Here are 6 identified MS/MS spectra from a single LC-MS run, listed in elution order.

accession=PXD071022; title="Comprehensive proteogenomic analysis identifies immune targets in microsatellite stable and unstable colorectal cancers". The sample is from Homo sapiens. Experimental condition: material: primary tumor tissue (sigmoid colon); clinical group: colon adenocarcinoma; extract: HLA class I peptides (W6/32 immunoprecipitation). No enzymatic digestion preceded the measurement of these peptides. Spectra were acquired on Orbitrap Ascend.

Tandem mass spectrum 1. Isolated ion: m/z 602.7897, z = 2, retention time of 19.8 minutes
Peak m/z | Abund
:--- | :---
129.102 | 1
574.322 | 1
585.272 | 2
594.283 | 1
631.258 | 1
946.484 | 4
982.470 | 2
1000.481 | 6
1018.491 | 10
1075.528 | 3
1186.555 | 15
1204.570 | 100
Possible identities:
- EEKEDGRRW, probability 90%
Formula: C50H77N17O18; Precursor mass error: +1.3 ppm; From protein: BCL2/adenovirus E1B 19 kDa protein-interacting protein 2 (BNIP2, Q12982); Precursor neutral mass: 1203.565 Da
What each peak is:
| m/z | ion |
|---|---|
| 574.322 | y4 |
| 631.258 | b5 |
| 946.484 | y7 |
| 982.470 | b8-H2O |
| 1000.481 | b8 |
| 1075.528 | y8 |
| 1204.570 | parent |

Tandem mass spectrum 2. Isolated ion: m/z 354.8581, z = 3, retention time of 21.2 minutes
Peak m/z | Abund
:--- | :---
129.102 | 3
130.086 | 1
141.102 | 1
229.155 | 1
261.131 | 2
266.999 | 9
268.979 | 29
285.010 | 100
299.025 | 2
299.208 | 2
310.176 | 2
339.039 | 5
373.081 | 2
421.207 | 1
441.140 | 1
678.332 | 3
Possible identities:
- KLGPNDQYK, probability 90%
Formula: C47H75N13O15; Precursor mass error: +1.8 ppm; From protein: Cytochrome c oxidase subunit NDUFA4 (NDUFA4, O00483); Precursor neutral mass: 1061.552 Da
What each peak is:
| m/z | ion |
|---|---|
| 129.102 | y1-H2O |
| 130.086 | y1-NH3 |
| 141.102 | b3-H2O++ |
| 299.208 | b3 |
| 310.176 | y2 |
| 421.207 | y3-NH3 |

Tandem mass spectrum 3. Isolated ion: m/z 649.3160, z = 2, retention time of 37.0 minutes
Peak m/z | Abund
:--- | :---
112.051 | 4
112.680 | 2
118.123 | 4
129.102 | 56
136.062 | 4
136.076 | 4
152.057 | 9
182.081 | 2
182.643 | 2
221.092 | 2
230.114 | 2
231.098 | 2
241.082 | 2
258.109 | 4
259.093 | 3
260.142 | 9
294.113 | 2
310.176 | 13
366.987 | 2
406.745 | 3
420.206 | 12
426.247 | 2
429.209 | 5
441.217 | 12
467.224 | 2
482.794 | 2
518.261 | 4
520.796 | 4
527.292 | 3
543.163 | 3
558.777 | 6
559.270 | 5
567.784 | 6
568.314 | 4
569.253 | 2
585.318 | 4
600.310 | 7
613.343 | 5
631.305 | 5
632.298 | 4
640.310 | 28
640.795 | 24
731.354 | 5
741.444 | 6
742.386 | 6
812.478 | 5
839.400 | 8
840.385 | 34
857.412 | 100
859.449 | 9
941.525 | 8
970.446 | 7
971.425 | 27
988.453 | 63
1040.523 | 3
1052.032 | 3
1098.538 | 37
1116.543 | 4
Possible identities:
- QEIRNTDMKY, probability 99%
Formula: C54H88N16O19S; Precursor mass error: +3.2 ppm; From protein: Transcription elongation factor A protein 1 (TCEA1, P23193); Precursor neutral mass: 1296.617 Da
What each peak is:
| m/z | ion |
|---|---|
| 136.076 | imm(Y) |
| 182.081 | y1 |
| 230.114 | a2 |
| 241.082 | b2-NH3 |
| 258.109 | b2 |
| 260.142 | internal MK |
| 310.176 | y2 |
| 420.206 | b7-H2O++ |
| 429.209 | b7++ |
| 441.217 | y3 |
| 527.292 | b4 |
| 558.777 | b9++ |
| 640.310 | parent-H2O++ |
| 640.795 | parent-NH3++ |
| 742.386 | b6 |
| 839.400 | b7-H2O |
| 840.385 | b7-NH3 |
| 857.412 | b7 |
| 970.446 | b8-H2O |
| 971.425 | b8-NH3 |
| 988.453 | b8 |
| 1040.523 | y8 |
| 1098.538 | b9-H2O |
| 1116.543 | b9 |
Likely co-fragmented peptide: EEVEAKFKRY, charge 2, m/z 649.84; its peaks: b2 259.093, y4 613.343, y5 741.444, y6 812.478, y7 941.525

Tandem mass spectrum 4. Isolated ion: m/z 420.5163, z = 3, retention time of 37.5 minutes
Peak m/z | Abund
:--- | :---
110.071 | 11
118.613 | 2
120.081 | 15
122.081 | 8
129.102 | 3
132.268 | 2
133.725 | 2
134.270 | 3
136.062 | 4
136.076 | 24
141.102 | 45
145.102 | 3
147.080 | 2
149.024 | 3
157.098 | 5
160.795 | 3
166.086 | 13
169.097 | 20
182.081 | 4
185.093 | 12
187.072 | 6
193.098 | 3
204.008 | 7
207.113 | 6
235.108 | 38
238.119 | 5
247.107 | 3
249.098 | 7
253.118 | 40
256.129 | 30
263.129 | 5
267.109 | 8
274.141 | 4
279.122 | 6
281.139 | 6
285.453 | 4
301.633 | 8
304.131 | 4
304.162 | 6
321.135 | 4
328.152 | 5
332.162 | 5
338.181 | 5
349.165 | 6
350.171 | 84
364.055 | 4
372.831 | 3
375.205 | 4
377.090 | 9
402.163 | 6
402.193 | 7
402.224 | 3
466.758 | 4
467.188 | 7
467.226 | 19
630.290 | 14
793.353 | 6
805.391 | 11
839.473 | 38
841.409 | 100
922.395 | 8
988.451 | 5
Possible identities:
- AEHEYYERY, probability 90%
Formula: C57H74N14O19; Precursor mass error: +1.3 ppm; From protein: EPM2A-interacting protein 1 (EPM2AIP1, Q7L775); Precursor neutral mass: 1258.527 Da
What each peak is:
| m/z | ion |
|---|---|
| 110.071 | imm(H) |
| 136.076 | imm(Y) |
| 182.081 | y1 |
| 338.181 | y2 |
| 467.188 | b4 |
| 467.226 | y3 |
| 630.290 | y4 |
| 793.353 | y5 |
| 922.395 | y6 |

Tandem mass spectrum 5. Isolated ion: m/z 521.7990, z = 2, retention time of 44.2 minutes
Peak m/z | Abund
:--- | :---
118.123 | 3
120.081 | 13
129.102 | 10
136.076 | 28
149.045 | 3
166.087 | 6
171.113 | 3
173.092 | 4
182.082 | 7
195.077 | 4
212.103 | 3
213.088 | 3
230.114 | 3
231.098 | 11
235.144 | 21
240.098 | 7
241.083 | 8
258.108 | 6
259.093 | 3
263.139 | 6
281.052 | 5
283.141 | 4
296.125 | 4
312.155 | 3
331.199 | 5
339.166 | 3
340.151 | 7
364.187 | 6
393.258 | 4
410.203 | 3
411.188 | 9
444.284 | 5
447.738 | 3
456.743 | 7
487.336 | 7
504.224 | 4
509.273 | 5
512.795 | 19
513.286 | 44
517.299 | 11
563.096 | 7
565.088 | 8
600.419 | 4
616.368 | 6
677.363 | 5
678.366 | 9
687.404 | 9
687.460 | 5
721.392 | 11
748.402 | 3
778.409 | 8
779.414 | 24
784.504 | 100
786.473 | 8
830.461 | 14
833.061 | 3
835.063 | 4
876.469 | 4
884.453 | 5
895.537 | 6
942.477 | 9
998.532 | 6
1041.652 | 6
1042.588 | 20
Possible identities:
- EEPSIAKRL, probability 98%
Formula: C45H79N13O15; Precursor mass error: +1.5 ppm; From protein: [F-actin]-monooxygenase MICAL3 (MICAL3, Q7RTP6); Precursor neutral mass: 1041.583 Da
What each peak is:
| m/z | ion |
|---|---|
| 231.098 | a2 |
| 241.083 | b2-H2O |
| 259.093 | b2 |
| 447.738 | b8-NH3++ |
| 487.336 | y4 |
| 512.795 | parent-H2O++ |
| 513.286 | parent-NH3++ |
| 600.419 | y5 |
| 784.504 | y7 |
| 895.537 | y8-H2O |
| 1042.588 | parent |

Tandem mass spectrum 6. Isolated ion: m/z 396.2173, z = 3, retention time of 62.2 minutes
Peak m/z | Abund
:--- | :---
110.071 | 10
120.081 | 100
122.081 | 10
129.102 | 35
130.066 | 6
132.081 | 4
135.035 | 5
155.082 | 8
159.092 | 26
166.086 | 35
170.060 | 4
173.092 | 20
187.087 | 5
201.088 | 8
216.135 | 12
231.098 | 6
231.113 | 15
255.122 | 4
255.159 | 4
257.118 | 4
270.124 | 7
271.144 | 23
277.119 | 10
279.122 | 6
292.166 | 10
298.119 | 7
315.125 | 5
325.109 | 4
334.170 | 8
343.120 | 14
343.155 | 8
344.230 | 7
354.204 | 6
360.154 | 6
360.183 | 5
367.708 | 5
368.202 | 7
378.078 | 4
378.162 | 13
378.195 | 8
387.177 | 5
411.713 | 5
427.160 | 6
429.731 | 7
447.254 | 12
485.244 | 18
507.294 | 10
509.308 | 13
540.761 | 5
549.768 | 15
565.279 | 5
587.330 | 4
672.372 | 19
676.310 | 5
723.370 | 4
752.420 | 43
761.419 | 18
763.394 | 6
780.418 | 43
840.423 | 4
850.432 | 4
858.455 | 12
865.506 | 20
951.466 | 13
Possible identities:
- KYHTHLLQF, probability 99%
Formula: C57H83N15O13; Precursor mass error: +0.5 ppm; Precursor neutral mass: 1185.630 Da
What each peak is:
| m/z | ion |
|---|---|
| 110.071 | imm(H) |
| 120.081 | imm(F) |
| 166.086 | y1 |
| 277.119 | y2-NH3 |
| 292.166 | b2 |
| 334.170 | b5++ |
| 447.254 | b7++ |
| 752.420 | a6 |
| 763.394 | b6-NH3 |
| 780.418 | b6 |